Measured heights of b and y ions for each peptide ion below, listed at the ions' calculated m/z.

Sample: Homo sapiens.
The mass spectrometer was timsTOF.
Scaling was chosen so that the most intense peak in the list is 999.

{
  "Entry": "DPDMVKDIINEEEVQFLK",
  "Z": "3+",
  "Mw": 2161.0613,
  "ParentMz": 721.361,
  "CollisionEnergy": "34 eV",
  "mzs": [260.197, 328.114, 407.265, 457.718, 459.154, 514.260, 535.324, 558.223, 568.285, 571.282, 624.827, 634.392, 635.803, 686.318, 700.324, 763.435, 764.845, 801.345, 802.930, 814.380, 852.464, 892.477, 914.429, 917.985, 975.498, 1021.520, 1027.513, 1135.563, 1141.556, 1248.647, 1270.598, 1627.752],
  "intensities": [353, 606, 328, 621, 537, 303, 502, 711, 532, 770, 403, 179, 561, 621, 487, 999, 308, 144, 895, 403, 477, 249, 795, 259, 532, 626, 915, 263, 204, 383, 149, 134],
  "ion": ["y2", "b3", "y3", "b8(2+)", "b4", "b9(2+)", "y4", "b5", "y9(2+)", "b10(2+)", "y10(2+)", "y5", "b11(2+)", "b6", "b12(2+)", "y6", "b13(2+)", "b7", "y13(2+)", "b14(2+)", "y14(2+)", "y7", "b8", "y15(2+)", "y16(2+)", "y8", "b9", "y9", "b10", "y10", "b11", "b14"]
}

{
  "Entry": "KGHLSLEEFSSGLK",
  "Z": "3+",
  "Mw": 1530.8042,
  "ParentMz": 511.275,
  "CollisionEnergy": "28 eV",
  "mzs": [262.153, 317.218, 318.695, 323.183, 404.250, 436.267, 447.738, 491.282, 505.264, 521.272, 523.299, 605.322, 636.383, 638.351, 693.357, 765.425, 767.393, 894.468, 896.436, 1009.520, 1096.552],
  "intensities": [538, 229, 541, 217, 297, 140, 429, 233, 457, 393, 293, 225, 501, 433, 999, 273, 401, 317, 185, 361, 237],
  "ion": ["b5(2+)", "y3", "b6(2+)", "b3", "y4", "b4", "b8(2+)", "y5", "y9(2+)", "b9(2+)", "b5", "y11(2+)", "b6", "y6", "b13(2+)", "b7", "y7", "b8", "y8", "y9", "y10"]
}

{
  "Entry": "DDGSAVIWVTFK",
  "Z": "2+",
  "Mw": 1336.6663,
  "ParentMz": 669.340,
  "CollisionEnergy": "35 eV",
  "mzs": [231.061, 288.083, 294.181, 375.115, 395.229, 446.152, 494.297, 545.220, 658.304, 680.377, 793.461, 844.384, 892.529, 943.452, 963.566, 1044.500, 1050.598, 1107.620, 1222.647],
  "intensities": [173, 192, 106, 177, 486, 420, 575, 277, 58, 660, 999, 109, 517, 86, 285, 29, 139, 119, 28],
  "ion": ["b2", "b3", "y2", "b4", "y3", "b5", "y4", "b6", "b7", "y5", "y6", "b8", "y7", "b9", "y8", "b10", "y9", "y10", "y11"]
}

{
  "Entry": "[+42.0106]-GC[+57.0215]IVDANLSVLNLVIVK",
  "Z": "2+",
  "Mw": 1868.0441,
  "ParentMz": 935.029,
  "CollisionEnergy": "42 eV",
  "mzs": [260.070, 587.249, 685.461, 798.545, 897.613, 984.645, 1071.514, 1097.729, 1397.836],
  "intensities": [749, 749, 793, 521, 500, 999, 521, 890, 391],
  "ion": ["b2", "b5", "y6", "y7", "y8", "y9", "b10", "y10", "y13"]
}

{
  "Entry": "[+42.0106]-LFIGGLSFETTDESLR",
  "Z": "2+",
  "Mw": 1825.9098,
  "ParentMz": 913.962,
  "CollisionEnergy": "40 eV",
  "mzs": [303.170, 375.235, 416.254, 473.276, 504.278, 530.297, 619.305, 643.381, 720.352, 730.413, 821.400, 877.482, 950.443, 1006.524, 1097.511, 1107.572, 1184.543, 1297.627, 1323.647, 1354.649, 1411.670, 1452.689, 1524.754],
  "intensities": [999, 352, 423, 539, 187, 663, 415, 536, 538, 275, 490, 137, 460, 86, 503, 141, 486, 109, 111, 187, 364, 61, 103],
  "ion": ["b2", "y3", "b3", "b4", "y4", "b5", "y5", "b6", "y6", "b7", "y7", "b8", "y8", "b9", "y9", "b10", "y10", "y11", "b12", "y12", "y13", "b13", "y14"]
}

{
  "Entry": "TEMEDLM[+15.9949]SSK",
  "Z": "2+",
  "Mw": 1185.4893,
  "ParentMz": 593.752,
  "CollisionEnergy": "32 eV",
  "mzs": [231.098, 234.145, 321.177, 491.181, 581.296, 606.208, 696.323, 825.366, 866.327, 956.406, 1085.449],
  "intensities": [714, 919, 285, 298, 521, 366, 999, 689, 354, 720, 279],
  "ion": ["b2", "y2", "y3", "b4", "y5", "b5", "y6", "y7", "b7", "y8", "y9"]
}

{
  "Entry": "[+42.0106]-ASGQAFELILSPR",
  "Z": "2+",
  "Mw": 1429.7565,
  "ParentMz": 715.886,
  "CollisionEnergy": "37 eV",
  "mzs": [201.087, 272.172, 359.204, 386.167, 457.204, 472.288, 585.372, 604.273, 698.456, 733.315, 827.499, 846.399, 959.483, 974.567, 1045.604, 1072.567, 1159.599, 1173.663, 1230.684, 1317.716],
  "intensities": [94, 284, 517, 402, 463, 822, 348, 455, 517, 214, 999, 303, 123, 661, 308, 233, 206, 179, 246, 126],
  "ion": ["b2", "y2", "y3", "b4", "b5", "y4", "y5", "b6", "y6", "b7", "y7", "b8", "b9", "y8", "y9", "b10", "b11", "y10", "y11", "y12"]
}

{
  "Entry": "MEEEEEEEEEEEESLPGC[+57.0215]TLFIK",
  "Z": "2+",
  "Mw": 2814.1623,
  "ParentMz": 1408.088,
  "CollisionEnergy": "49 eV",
  "mzs": [407.265, 648.218, 906.303, 935.502, 1035.346, 1048.586, 1680.559],
  "intensities": [999, 245, 158, 461, 245, 339, 339],
  "ion": ["y3", "b5", "b7", "y8", "b8", "y9", "b13"]
}

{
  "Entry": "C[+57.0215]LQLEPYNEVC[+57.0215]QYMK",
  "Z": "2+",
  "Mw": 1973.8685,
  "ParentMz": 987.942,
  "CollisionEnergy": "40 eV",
  "mzs": [278.153, 402.181, 515.265, 644.307, 729.306, 741.360, 828.374, 904.423, 1071.460, 1147.509, 1246.577, 1331.576, 1460.618],
  "intensities": [362, 731, 329, 603, 396, 603, 550, 623, 718, 375, 208, 999, 275],
  "ion": ["y2", "b3", "b4", "b5", "y5", "b6", "y6", "b7", "y8", "b9", "b10", "y10", "y11"]
}

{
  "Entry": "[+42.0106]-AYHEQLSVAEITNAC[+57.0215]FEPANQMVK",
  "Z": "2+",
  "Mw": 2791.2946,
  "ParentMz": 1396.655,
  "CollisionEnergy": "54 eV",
  "mzs": [543.220, 619.323, 671.278, 784.362, 787.413, 916.456, 970.463, 1170.543, 1294.592, 1408.635],
  "intensities": [669, 770, 422, 385, 513, 999, 522, 367, 614, 495],
  "ion": ["b4", "y5", "b5", "b6", "y7", "y8", "b8", "b10", "y11", "y12"]
}

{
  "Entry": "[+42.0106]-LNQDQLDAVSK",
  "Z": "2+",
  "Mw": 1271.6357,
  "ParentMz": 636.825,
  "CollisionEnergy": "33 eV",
  "mzs": [234.145, 270.145, 333.213, 404.250, 513.230, 519.277, 632.361, 641.289, 760.420, 875.447, 940.437, 1003.505, 1117.548, 1126.537],
  "intensities": [536, 313, 879, 476, 394, 219, 999, 283, 261, 287, 283, 845, 416, 184],
  "ion": ["y2", "b2", "y3", "y4", "b4", "y5", "y6", "b5", "y7", "y8", "b8", "y9", "y10", "b10"]
}

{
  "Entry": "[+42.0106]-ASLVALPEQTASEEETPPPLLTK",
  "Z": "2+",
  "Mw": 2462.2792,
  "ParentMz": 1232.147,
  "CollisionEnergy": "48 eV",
  "mzs": [314.171, 361.245, 413.239, 484.277, 571.381, 597.361, 668.434, 765.487, 866.535, 951.515, 995.577, 1052.562, 1123.599, 1468.717, 1698.807],
  "intensities": [692, 338, 546, 792, 645, 361, 999, 899, 269, 684, 369, 446, 384, 476, 223],
  "ion": ["b3", "y3", "b4", "b5", "y5", "b6", "y6", "y7", "y8", "b9", "y9", "b10", "b11", "b14", "b16"]
}

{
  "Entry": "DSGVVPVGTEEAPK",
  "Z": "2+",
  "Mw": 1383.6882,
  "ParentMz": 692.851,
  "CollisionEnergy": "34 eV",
  "mzs": [260.088, 315.203, 359.156, 444.245, 458.225, 555.277, 573.288, 654.346, 674.336, 711.367, 731.357, 812.415, 830.425, 927.478, 941.457, 1026.547, 1070.500, 1125.615, 1182.636],
  "intensities": [206, 133, 852, 112, 122, 123, 68, 95, 176, 46, 103, 112, 57, 999, 138, 260, 76, 123, 78],
  "ion": ["b3", "y3", "b4", "y4", "b5", "b6", "y5", "b7", "y6", "b8", "y7", "b9", "y8", "y9", "b10", "y10", "b11", "y11", "y12"]
}